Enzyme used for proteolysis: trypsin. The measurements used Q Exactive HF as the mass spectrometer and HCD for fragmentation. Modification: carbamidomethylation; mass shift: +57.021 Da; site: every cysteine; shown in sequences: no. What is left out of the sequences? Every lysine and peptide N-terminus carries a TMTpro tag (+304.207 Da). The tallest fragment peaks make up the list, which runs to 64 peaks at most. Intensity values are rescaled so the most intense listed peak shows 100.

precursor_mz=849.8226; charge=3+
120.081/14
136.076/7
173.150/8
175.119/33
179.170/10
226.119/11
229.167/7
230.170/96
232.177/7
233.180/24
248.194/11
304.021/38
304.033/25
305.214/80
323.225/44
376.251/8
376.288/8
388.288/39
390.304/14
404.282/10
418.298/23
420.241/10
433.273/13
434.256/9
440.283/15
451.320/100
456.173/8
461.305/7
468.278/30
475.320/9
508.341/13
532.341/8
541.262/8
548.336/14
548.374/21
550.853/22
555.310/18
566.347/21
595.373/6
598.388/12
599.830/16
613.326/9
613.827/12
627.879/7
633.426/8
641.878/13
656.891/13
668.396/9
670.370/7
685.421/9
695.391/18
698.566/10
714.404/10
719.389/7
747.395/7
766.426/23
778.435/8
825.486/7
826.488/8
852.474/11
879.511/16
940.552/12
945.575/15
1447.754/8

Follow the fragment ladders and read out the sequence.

Converting the precursor at m/z 849.8226 (3+) to neutral mass gives 2546.446 Da.

y-ion ladder, read starting at the C-terminus, from H2O plus a proton (19.018):
y1 451.320: +432.302 = K(+304.21)
y2 566.347: +115.027 = D
y3 695.391: +129.044 = E
y4 766.426: +71.035 = A
y5 879.511: +113.085 = L/I
y ion 1447.754: +568.243 = an open gap
What remains between the final y ion and the whole peptide (MH+)? 1099.70 = an open gap

Starting from a proton (1.007), the b series reads from the N-terminus:
b1 468.278: +467.271 = Y with the terminal +304.21
b2 555.310: +87.032 = S
b3 668.396: +113.086 = L/I

b 668.396 plus y 1447.754 differs from the neutral mass plus two protons by 432.31 = K(+304.21)

From these steps alone: YSLK[gap 568.243]LAEDK. Read L as L or I.

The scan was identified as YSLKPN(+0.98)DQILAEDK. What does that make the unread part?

The gap of 568.243 is PN(+0.98)DQI, calculated 568.249.
Total: 2546.441 Da calculated, 2546.446 Da from the precursor.

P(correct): 98%
Fragment ions:
136.076 imm Y
305.214 whole tag
440.283 a_1
451.320 y_1
456.173 int PN(+0.98)DQ
468.278 b_1
548.336 y_2-H2O
550.853 b_4++
555.310 b_2
566.347 y_2
633.426 int SLK
656.891 b_6++
668.396 b_3
695.391 y_3
714.404 b_7++
766.426 y_4
778.435 b_8++
879.511 y_5
1447.754 y_10